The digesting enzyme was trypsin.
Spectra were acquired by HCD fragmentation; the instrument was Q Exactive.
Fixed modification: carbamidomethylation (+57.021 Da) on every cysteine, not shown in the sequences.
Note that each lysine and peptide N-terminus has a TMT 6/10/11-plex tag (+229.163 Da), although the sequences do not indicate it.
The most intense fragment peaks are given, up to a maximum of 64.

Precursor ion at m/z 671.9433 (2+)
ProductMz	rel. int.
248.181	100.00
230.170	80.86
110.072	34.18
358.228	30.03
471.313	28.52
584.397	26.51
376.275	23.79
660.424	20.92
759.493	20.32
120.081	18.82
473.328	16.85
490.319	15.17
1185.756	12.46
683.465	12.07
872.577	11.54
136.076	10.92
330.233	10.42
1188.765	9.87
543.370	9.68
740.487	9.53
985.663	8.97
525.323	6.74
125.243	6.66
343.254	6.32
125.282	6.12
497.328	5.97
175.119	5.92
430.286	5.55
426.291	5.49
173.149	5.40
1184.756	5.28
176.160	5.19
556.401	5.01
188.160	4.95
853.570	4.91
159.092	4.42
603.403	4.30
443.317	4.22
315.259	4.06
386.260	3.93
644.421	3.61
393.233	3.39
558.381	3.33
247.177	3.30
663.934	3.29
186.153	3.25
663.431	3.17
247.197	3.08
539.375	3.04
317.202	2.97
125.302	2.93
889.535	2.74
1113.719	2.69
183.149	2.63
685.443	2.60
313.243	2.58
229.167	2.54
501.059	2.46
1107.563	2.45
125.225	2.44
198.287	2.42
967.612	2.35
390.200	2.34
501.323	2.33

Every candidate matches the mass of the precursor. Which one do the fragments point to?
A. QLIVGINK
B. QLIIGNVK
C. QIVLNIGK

A. Count the b and y ions that match: 14 for A, 8 for B and 8 for C.

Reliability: near certain
Peaks accounted for: 230.170 whole tag, 330.233 a1, 358.228 b1, 376.275 y1, 443.317 a2, 471.313 b2, 490.319 y2, 556.401 a3, 584.397 b3, 603.403 y3, 660.424 y4, 663.431 precursor-NH3²⁺, 663.934 precursor-NH3²⁺ iso1, 683.465 b4, 740.487 b5, 759.493 y5, 853.570 b6, 872.577 y6, 967.612 b7, 985.663 y7